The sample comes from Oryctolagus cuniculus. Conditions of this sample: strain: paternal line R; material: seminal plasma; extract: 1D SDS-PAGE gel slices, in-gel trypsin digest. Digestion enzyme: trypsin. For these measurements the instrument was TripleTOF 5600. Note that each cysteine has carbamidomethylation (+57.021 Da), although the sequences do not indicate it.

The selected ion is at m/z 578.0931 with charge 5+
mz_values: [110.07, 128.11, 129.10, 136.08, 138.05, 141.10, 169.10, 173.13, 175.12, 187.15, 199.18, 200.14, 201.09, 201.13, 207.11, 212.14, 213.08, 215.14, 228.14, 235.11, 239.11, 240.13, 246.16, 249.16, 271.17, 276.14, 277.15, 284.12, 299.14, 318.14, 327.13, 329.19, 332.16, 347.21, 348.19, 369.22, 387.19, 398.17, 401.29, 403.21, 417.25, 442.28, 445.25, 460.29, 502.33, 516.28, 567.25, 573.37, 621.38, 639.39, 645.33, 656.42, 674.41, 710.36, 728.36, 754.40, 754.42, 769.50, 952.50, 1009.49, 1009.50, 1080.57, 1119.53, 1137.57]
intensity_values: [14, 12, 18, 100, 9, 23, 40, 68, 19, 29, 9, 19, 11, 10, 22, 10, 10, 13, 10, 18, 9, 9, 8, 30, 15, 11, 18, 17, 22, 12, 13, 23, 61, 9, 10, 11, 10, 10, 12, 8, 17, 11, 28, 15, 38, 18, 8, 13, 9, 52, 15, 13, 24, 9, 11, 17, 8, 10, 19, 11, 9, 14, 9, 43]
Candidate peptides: {"SIPAYLAETLYYAM[Oxidation]KGAGTDDHTLIR": 0.90}
Modifications: oxidation on M14 | Matched intensity: 43% | Bonds covered: 8 of 25 | From protein: Annexin (ANXA5, G1TED6) | Position in protein: 246-271 | Species: Oryctolagus cuniculus | Precursor neutral mass: 2885.429 Da | Stretches of unproven order: S1-I2, P3-A4, Y5-T19
Annotated peaks: 110.07 imm(H); 136.08 imm(Y); 173.13 a(2); 175.12 y(1); 201.13 b(2); 271.17 y(2)-NH3; 332.16 int PAY; 348.19 int AYL; 369.22 b(4); 398.17 int YYA; 401.29 y(3); 445.25 int IPAY; 502.33 y(4); 621.38 y(5)-H2O; 639.39 y(5); 754.42 y(6); 1009.50 b(19)^2; 1137.57 y(11)-H2O